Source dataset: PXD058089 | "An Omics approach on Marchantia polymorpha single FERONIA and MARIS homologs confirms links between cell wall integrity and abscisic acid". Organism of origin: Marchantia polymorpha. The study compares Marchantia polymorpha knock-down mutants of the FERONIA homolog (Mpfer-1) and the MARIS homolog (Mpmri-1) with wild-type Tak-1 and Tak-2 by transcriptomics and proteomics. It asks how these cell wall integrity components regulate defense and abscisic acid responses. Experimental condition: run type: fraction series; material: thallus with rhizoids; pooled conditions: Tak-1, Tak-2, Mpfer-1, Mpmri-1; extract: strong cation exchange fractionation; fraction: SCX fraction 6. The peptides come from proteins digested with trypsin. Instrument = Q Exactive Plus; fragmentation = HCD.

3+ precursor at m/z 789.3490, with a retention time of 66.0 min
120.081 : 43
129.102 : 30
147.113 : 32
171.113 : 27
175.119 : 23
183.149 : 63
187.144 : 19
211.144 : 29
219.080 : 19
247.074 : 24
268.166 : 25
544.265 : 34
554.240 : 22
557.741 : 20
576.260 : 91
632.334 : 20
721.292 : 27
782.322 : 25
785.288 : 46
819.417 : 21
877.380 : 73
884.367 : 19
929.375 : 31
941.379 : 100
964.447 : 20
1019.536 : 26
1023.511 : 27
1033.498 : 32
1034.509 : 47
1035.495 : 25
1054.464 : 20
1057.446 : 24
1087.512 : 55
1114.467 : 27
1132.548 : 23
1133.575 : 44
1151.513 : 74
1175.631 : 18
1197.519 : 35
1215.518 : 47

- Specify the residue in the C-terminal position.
  That is arginine (R).

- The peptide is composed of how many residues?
  It has 22 residues.

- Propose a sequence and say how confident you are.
  DMAVHGGNFQGTPIGVSM(ox)DNM(ox)R (prob. 0.99)

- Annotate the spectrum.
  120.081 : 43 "Imm-F"
129.102 : 30 "?"
147.113 : 32 "?"
171.113 : 27 "internal-AV"
175.119 : 23 "y1"
183.149 : 63 "internal-PI-CO"
187.144 : 19 "?"
211.144 : 29 "internal-PI"
219.080 : 19 "a2"
247.074 : 24 "b2"
268.166 : 25 "internal-PIG"
544.265 : 34 "y10-CH4SO^2"
554.240 : 22 "b5"
557.741 : 20 "b11^2"
576.260 : 91 "y10^2"
632.334 : 20 "?"
721.292 : 27 "y6-CH4SO"
782.322 : 25 "b8"
785.288 : 46 "y6"
819.417 : 21 "?"
877.380 : 73 "y8-CH4SO"
884.367 : 19 "y7"
929.375 : 31 "?"
941.379 : 100 "y8"
964.447 : 20 "?"
1019.536 : 26 "?"
1023.511 : 27 "?"
1033.498 : 32 "?"
1034.509 : 47 "?"
1035.495 : 25 "?"
1054.464 : 20 "y9"
1057.446 : 24 "b10"
1087.512 : 55 "y10-CH4SO"
1114.467 : 27 "b11"
1132.548 : 23 "?"
1133.575 : 44 "?"
1151.513 : 74 "y10"
1175.631 : 18 "?"
1197.519 : 35 "b12-H2O"
1215.518 : 47 "b12"

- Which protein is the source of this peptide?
  Phenylalanine ammonia-lyase (AXG93_3833s1080, A0A176VK18), residues 406 to 427 (shared; other genes: 7).